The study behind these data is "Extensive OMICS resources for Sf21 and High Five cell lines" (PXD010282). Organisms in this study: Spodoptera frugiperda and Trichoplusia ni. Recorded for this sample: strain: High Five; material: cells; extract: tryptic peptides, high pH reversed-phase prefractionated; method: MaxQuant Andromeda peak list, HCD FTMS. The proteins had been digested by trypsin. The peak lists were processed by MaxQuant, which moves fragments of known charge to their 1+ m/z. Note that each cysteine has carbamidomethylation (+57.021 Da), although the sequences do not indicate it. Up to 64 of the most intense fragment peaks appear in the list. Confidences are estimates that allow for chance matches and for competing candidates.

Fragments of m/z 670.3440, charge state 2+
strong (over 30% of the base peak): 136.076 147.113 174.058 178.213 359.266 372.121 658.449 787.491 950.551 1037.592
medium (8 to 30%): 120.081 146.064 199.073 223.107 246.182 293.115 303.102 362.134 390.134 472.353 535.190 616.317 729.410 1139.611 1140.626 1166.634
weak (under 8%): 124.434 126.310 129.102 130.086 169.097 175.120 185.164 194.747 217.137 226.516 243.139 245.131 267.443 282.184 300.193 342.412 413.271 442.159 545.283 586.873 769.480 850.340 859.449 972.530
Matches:
#1 (+42.01)-MESYESVILVK (prob. 0.65)
#2 (+42.01)-MESYESVLLVK (prob. 0.35)
Measured neutral mass: 1338.673 Da
Peaks accounted for for the first candidate: 787.491 (y7); 1037.592 (y9); 136.076 (Y immonium); 658.449 (y6); 950.551 (y8); 174.058 (b1); 372.121 (b3-H2O); 147.113 (y1); 359.266 (y3); 146.064 (a1); 303.102 (b2); 472.353 (y4); 1166.634 (y10); 246.182 (y2); 535.190 (b4-H2O); 362.134 (a3); 390.134 (b3); 293.115 (internal YE); 850.340 (b7-H2O); 769.480 (y7-H2O); 282.184 (internal SVI-H2O); 130.086 (y1-NH3); 300.193 (internal SVI); 129.102 (y1-H2O)